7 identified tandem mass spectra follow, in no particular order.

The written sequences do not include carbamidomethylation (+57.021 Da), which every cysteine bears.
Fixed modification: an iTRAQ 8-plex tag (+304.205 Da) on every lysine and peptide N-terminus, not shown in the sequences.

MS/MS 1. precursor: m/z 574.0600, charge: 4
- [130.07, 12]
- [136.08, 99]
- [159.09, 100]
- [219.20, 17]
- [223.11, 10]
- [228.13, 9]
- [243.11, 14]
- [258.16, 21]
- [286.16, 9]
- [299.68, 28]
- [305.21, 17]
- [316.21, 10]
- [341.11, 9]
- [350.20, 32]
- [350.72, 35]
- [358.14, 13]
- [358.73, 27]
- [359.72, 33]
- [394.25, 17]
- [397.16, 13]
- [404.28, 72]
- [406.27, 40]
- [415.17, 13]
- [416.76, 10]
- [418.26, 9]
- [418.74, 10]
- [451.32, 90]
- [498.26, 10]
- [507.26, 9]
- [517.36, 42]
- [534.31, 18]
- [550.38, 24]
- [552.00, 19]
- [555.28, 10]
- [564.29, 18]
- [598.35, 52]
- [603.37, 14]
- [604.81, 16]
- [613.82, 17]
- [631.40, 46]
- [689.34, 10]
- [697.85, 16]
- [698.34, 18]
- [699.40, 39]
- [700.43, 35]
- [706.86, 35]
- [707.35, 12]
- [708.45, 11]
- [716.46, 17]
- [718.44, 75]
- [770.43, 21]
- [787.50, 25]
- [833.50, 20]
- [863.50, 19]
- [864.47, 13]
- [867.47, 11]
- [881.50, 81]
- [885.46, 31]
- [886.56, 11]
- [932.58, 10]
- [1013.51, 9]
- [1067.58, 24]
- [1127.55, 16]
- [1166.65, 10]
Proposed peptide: VLNSYWVNQDATM[Oxidation]K
ID confidence: confident, 99%
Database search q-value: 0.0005
Organism: Phaeodactylum tricornutum
Assignments: imm Y = 136.08; imm W = 159.09; LN internal = 228.13; NQ internal = 243.11; WV-CO internal = 258.16; WV internal = 286.16; y2^2 = 299.68; intact tag = 305.21; y3^2 = 350.20; NQD internal = 358.14; b1 = 404.28; y1 = 451.32; y6-H2O^2 = 498.26; y6^2 = 507.26; b2 = 517.36; y7-H2O^2 = 555.28; y7^2 = 564.29; y2 = 598.35; y8-H2O^2 = 604.81; y8^2 = 613.82; b3 = 631.40; y9-H2O^2 = 697.85; y9-NH3^2 = 698.34; y3 = 699.40; b4-H2O = 700.43; y9^2 = 706.86; b4 = 718.44; y4 = 770.43; b5-H2O = 863.50; b5-NH3 = 864.47; b5 = 881.50; y5 = 885.46; y6 = 1013.51; b6 = 1067.58; y7 = 1127.55; b7 = 1166.65

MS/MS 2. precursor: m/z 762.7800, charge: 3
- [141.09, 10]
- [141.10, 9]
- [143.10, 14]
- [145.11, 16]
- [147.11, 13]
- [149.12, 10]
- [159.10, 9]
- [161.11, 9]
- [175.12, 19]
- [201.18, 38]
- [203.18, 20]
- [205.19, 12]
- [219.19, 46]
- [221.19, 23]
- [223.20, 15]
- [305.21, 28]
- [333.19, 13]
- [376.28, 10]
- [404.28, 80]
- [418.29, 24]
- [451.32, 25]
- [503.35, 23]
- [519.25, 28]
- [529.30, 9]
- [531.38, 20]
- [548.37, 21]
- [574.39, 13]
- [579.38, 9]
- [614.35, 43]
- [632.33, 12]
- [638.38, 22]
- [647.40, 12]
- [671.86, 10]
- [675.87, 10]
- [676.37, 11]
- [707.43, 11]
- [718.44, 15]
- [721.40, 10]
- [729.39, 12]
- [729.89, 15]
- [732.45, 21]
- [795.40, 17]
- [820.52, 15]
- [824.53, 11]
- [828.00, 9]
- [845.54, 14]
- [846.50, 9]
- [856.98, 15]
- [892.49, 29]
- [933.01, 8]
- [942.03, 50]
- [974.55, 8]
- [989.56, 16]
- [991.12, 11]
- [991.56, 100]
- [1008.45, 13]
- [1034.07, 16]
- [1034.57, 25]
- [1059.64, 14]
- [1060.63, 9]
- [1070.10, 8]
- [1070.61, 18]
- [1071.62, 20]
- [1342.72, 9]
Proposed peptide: VVASAIVDKYIGESAR
ID confidence: confident, 99%
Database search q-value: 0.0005
Organism: Phaeodactylum tricornutum
Assignments: y1 = 175.12; intact tag = 305.21; y3 = 333.19; a1 = 376.28; b1 = 404.28; b2 = 503.35; y5 = 519.25; b3 = 574.39; y8^2 = 614.35; y6 = 632.33; VDK internal = 647.40; y9^2 = 671.86; y10^2 = 721.40; b5 = 732.45; y7 = 795.40; b10^2 = 828.00; b6 = 845.54; y13^2 = 856.98; y14^2 = 892.49; y15^2 = 942.03; b8 = 1059.64; y9 = 1342.72

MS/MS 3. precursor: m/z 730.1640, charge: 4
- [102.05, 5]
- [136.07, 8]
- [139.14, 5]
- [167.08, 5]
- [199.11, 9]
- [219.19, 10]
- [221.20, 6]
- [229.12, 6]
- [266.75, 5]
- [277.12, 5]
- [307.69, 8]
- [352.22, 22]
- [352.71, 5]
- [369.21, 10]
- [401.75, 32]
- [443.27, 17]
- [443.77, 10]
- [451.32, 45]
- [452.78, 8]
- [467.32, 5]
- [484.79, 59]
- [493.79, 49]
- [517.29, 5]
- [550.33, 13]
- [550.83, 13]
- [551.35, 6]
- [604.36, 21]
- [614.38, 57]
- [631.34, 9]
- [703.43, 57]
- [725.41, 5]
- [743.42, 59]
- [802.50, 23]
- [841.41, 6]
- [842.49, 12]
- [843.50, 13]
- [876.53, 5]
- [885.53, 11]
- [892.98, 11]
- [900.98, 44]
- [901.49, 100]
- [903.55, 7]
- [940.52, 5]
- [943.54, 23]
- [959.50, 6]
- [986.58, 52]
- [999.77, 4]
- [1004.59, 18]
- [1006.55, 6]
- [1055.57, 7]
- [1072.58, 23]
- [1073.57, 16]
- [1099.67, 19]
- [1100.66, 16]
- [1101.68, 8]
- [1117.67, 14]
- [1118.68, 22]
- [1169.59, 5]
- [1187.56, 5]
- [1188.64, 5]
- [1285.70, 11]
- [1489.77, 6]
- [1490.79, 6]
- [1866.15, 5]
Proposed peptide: LGEVVTTIPTIGFNVETVEYK
ID confidence: confident, 99%
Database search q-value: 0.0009
Organism: Phaeodactylum tricornutum
Assignments: imm E = 102.05; imm Y = 136.07; PT internal = 199.11; y2^2 = 307.69; PTIG internal = 369.21; y1 = 451.32; b3 = 604.36; y2 = 614.38; b4 = 703.43; y3-H2O = 725.41; y3 = 743.42; b5 = 802.50; y4 = 842.49; y4 13C = 843.50; b6-H2O = 885.53; y13^2 = 900.98; b6 = 903.55; y5 = 943.54; b7-H2O = 986.58; b7 = 1004.59; y6-NH3 = 1055.57; y6 = 1072.58; b8-H2O = 1099.67; b8 = 1117.67; y8 = 1285.70; y10 = 1489.77

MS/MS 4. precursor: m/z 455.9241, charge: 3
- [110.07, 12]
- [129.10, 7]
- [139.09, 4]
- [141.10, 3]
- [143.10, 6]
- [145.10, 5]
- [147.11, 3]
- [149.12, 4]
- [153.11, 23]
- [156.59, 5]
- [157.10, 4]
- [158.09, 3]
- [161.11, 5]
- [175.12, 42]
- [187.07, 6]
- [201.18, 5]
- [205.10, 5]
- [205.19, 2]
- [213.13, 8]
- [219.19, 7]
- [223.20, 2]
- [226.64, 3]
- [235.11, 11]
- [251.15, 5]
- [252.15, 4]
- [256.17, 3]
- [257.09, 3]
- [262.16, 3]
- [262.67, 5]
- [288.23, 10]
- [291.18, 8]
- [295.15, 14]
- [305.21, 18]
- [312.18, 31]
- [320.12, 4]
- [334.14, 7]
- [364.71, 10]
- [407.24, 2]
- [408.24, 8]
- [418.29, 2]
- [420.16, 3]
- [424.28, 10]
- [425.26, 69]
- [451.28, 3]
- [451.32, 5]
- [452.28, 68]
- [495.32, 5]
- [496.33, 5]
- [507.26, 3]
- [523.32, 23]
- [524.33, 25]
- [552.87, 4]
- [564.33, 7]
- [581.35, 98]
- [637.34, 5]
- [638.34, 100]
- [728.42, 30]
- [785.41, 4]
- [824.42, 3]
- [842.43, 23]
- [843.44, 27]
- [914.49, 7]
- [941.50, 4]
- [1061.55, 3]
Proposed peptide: FADFGVLHR
ID confidence: confident, 99%
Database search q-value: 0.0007
Organism: Phaeodactylum tricornutum
Assignments: imm H = 110.07; GV-CO internal = 129.10; y2^2 = 156.59; GV internal = 157.10; y1-NH3 = 158.09; y1 = 175.12; AD internal = 187.07; FG internal = 205.10; y3^2 = 213.13; LH internal = 251.15; y4^2 = 262.67; y5^2 = 291.18; y2-NH3 = 295.15; intact tag = 305.21; y2 = 312.18; DFG internal = 320.12; ADF internal = 334.14; y6^2 = 364.71; GVLH internal = 407.24; y3-NH3 = 408.24; a1 = 424.28; y3 = 425.26; b1 = 452.28; a2 = 495.32; b2 = 523.32; y4 = 524.33; y5-NH3 = 564.33; y5 = 581.35; b3 = 638.34; y6 = 728.42; b4 = 785.41; b5-H2O = 824.42; b5 = 842.43; y7 = 843.44; y8 = 914.49; b6 = 941.50

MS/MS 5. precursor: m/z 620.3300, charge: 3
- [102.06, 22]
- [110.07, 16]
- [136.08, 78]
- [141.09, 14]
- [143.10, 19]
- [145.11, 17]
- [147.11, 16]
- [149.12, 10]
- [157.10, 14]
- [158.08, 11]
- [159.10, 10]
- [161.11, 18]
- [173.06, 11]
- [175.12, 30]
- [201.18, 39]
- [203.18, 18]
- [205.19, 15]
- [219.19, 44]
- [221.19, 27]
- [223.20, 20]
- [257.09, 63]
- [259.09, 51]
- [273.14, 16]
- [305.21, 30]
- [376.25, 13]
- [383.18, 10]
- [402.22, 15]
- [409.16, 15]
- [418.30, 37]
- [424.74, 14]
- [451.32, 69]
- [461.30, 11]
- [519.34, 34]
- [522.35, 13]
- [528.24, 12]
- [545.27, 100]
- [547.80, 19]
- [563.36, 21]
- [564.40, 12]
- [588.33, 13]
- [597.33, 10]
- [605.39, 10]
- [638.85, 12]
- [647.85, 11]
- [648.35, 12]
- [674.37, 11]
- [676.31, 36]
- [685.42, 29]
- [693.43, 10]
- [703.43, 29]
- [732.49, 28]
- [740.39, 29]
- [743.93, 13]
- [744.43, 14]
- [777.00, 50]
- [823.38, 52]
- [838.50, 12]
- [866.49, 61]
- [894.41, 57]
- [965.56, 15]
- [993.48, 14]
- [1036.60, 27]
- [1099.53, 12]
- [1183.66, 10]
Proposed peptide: ITPSYVAFMPSGER
ID confidence: confident, 99%
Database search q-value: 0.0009
Organism: Phaeodactylum tricornutum
Assignments: imm E = 102.06; imm Y = 136.08; y1 = 175.12; y5^2 = 273.14; intact tag = 305.21; b1 = 418.30; b2 = 519.34; y5-NH3 = 528.24; y5 = 545.27; y6 = 676.31; b4-H2O = 685.42; b4 = 703.43; y7 = 823.38; a5 = 838.50; b5 = 866.49; y8 = 894.41; b6 = 965.56; y9 = 993.48; b7 = 1036.60; b8 = 1183.66

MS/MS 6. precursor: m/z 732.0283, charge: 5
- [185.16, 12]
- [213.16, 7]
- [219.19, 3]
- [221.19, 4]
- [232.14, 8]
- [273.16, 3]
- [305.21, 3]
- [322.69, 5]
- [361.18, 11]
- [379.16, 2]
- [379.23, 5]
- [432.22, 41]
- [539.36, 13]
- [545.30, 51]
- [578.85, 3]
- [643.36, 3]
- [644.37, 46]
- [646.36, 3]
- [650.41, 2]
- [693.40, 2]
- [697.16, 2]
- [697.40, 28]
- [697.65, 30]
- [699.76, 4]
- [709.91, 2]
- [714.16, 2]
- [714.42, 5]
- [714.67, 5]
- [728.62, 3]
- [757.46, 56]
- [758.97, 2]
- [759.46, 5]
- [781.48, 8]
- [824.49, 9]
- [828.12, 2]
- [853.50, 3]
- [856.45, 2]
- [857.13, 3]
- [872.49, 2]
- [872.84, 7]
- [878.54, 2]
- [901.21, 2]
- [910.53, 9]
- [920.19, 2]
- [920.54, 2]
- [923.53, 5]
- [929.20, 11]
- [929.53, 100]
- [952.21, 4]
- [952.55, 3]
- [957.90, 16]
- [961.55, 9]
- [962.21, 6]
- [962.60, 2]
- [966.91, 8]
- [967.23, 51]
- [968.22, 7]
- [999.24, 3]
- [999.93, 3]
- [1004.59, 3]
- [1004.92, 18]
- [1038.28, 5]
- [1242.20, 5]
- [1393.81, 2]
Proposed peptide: INIKPQVDKFVFESGNGIIVLAEGR
ID confidence: confident, 99%
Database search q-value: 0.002
Organism: Phaeodactylum tricornutum
Assignments: IV-CO internal = 185.16; IV internal = 213.16; y2 = 232.14; y5^2 = 273.16; y6^2 = 322.69; y3 = 361.18; y7^2 = 379.23; y4 = 432.22; b4^2 = 539.36; y5 = 545.30; y6 = 644.37; b9^3 = 650.41; parent-NH3^5 = 728.62; y7 = 757.46; b8^2 = 758.97; b12^3 = 781.48; b13^3 = 824.49; y20^3 = 828.12; b14^3 = 853.50; b16^3 = 910.53; b17^3 = 929.53; b18^3 = 967.23; b19^3 = 1004.92; b17^2 = 1393.81

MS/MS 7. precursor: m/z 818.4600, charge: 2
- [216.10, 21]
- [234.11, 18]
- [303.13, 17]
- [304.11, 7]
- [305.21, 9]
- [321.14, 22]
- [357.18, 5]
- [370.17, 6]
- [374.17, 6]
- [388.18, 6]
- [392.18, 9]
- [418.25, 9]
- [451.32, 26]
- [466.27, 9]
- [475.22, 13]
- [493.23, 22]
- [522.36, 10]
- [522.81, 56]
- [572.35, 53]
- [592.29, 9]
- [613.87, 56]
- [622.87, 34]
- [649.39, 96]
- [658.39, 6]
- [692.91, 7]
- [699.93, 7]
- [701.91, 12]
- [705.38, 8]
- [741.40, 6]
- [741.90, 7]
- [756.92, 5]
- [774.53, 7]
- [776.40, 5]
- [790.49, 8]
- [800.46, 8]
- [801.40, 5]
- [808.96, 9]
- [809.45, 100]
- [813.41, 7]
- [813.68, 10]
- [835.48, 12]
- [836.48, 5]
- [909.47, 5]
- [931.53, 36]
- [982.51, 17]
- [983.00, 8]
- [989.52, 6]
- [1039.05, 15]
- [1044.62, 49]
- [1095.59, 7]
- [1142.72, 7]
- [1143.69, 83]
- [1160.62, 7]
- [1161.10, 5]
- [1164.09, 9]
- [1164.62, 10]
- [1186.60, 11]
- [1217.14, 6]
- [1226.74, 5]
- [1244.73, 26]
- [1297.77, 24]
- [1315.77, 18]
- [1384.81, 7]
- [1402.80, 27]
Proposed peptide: DIVDALLVTASQS
ID confidence: confident, 99%
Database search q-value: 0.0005
Organism: Phaeodactylum tricornutum
Assignments: y2-H2O = 216.10; y2 = 234.11; y3-H2O = 303.13; y3-NH3 = 304.11; intact tag = 305.21; y3 = 321.14; y4-H2O = 374.17; TASQ internal = 388.18; y4 = 392.18; y5-H2O = 475.22; y5 = 493.23; y6 = 592.29; y7 = 705.38; parent-H2O^2 = 809.45; b6 = 931.53; b7 = 1044.62; b8 = 1143.69; b9 = 1244.73; b10-H2O = 1297.77; b10 = 1315.77; b11 = 1402.80

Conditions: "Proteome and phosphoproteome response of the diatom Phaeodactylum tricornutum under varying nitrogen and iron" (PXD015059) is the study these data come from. The sample was prepared from Phaeodactylum tricornutum. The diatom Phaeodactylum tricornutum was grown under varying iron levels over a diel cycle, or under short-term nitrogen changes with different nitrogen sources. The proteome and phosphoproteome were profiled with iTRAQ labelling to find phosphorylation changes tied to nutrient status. Proteins were digested with trypsin. Spectra from LTQ Orbitrap Velos.